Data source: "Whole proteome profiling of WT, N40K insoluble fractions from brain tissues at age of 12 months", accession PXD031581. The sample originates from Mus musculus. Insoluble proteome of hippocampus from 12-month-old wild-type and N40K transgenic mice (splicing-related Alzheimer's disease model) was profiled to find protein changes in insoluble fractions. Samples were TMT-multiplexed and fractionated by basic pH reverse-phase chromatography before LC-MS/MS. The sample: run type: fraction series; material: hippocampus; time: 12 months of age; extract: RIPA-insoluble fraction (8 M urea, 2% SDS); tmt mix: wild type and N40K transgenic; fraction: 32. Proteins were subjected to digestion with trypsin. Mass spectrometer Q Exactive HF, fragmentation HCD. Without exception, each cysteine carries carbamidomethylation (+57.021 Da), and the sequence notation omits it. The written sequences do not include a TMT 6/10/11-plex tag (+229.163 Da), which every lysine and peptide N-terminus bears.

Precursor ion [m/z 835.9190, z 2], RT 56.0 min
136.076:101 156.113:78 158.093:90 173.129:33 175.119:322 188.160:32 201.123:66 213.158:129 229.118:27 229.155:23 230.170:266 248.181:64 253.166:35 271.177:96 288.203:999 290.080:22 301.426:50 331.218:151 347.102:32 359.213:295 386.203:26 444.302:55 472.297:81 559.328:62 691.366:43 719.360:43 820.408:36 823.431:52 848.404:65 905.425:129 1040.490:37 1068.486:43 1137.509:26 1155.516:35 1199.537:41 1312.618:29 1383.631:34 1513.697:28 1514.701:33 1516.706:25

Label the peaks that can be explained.
136.076,imm(Y)
158.093,y1-NH3
173.129,LS-CO internal
175.119,y1
201.123,LS internal
229.118,ID internal
230.170,cleaved tag
271.177,y2-NH3
288.203,y2
290.080,CE internal
331.218,a1
347.102,CEG internal
359.213,b1
386.203,y3-NH3
444.302,a2
472.297,b2
559.328,b3
691.366,a4
719.360,b4
820.408,a5
823.431,y7
848.404,b5
905.425,b6
1040.490,a7
1068.486,b7
1137.509,b8-H2O
1155.516,b8
1199.537,y10
1312.618,y11
1383.631,b10

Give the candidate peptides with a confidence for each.
ELSCEGYSIDLR
P(correct): 99%
Also possible: nothing close

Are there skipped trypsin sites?
None.

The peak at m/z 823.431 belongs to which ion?
m/z: 823.431 | Ion: y7 | Description: the last 7 residues (GYSIDLR), charge 1+